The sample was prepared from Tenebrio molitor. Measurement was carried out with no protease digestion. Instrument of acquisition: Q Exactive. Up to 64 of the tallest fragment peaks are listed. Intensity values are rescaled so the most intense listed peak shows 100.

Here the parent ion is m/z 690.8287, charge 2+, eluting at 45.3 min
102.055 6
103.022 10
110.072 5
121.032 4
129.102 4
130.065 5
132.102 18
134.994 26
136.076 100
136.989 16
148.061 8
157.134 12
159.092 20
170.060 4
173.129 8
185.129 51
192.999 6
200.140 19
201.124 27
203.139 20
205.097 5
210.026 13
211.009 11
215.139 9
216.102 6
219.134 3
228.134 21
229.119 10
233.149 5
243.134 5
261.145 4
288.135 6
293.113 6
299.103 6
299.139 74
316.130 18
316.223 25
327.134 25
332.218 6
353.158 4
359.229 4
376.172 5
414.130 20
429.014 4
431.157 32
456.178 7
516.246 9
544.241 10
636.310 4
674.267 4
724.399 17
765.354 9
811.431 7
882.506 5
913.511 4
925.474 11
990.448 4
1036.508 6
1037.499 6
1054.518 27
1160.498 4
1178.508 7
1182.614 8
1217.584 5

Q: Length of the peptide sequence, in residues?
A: Length: 12 residues.

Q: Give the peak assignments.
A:
| m/z | ion |
|---|---|
| 203.139 | y2 +IA |
| 724.399 | y7 |
| 811.431 | y8 +S |
| 925.474 | y9 +N |
| 1054.518 | y10 +E |
| 1217.584 | y11 +Y |
| 327.134 | b2 +YY |
| 456.178 | b3 +E |
| 1178.508 | b10 |
| 185.129 | y2-H2O |
| 1036.508 | y10-H2O |
| 1037.499 | y10-NH3 |
| 1160.498 | b10-H2O |
| 299.139 | a2 |
| 102.055 | E immonium |
| 110.072 | H immonium |
| 136.076 | Y immonium |

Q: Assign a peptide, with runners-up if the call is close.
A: YYENSPTHVSIA (prob. 99%)

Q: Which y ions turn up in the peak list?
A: y2, y7, y8, y9, y10 and y11.

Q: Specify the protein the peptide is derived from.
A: Uncharacterized protein (GEV33_003429, A0A8J6HRK6), residues 121 to 132.

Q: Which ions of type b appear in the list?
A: b2, b3 and b10.

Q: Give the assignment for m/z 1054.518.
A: The m/z 1054.518 peak is y10, meaning the last 10 residues (ENSPTHVSIA), charge 1+.